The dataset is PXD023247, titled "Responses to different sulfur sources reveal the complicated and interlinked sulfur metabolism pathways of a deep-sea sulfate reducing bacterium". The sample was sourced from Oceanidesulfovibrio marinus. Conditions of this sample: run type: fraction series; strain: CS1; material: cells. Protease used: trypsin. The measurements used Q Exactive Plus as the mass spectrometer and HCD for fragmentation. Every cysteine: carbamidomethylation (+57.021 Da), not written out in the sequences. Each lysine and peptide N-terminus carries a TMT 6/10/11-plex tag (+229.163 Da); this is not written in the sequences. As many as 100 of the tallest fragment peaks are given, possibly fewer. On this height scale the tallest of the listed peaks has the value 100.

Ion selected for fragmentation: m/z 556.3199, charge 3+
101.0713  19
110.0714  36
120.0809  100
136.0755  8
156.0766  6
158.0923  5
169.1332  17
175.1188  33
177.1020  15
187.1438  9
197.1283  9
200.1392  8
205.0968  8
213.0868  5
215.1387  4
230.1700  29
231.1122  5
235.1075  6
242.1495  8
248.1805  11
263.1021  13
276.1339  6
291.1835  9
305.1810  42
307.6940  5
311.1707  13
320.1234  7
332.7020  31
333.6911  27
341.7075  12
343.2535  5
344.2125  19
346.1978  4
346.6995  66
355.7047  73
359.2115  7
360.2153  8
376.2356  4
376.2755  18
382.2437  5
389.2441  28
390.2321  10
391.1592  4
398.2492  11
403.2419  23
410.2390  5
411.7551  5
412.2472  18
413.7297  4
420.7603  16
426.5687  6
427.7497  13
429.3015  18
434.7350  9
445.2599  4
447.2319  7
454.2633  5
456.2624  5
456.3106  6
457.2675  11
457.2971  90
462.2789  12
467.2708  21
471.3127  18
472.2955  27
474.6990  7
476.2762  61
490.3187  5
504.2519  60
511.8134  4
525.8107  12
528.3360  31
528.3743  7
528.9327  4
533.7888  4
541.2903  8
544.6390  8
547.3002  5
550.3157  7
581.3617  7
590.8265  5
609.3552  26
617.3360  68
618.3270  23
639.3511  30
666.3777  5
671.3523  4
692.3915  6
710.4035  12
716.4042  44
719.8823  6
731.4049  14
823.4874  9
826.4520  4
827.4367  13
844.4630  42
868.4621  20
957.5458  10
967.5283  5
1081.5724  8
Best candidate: IEHTLQVLGNASR
Confidence in the match: confident, 99%
Modified residues: only the fixed ones
Elemental formula: C69[13C]4H124N21[15N]O22
Backbone bonds with an ion: 10 of 12
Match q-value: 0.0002
Peaks accounted for: [(101.0713, "Imm-Q"), (110.0714, "Imm-H"), (158.0923, "y1-NH3"), (175.1188, "y1"), (187.1438, "int. TL-CO"), (197.1283, "int. TL-H2O"), (215.1387, "int. TL"), (230.1700, "cleaved tag"), (242.1495, "int. LQ"), (305.1810, "b3^2"), (343.2535, "b1"), (346.6995, "b4-H2O^2"), (355.7047, "b4^2"), (403.2419, "b5-H2O^2"), (412.2472, "b5^2"), (413.7297, "y8-H2O^2"), (447.2319, "y4"), (467.2708, "b6-H2O^2"), (472.2955, "b2"), (476.2762, "b6^2"), (504.2519, "y5"), (525.8107, "b7^2"), (550.3157, "precursor-H2O^3"), (581.3617, "a3"), (609.3552, "b3"), (617.3360, "y6"), (692.3915, "b4-H2O"), (710.4035, "b4"), (716.4042, "y7"), (823.4874, "b5"), (826.4520, "y8-H2O"), (827.4367, "y8-NH3"), (844.4630, "y8"), (957.5458, "y9")]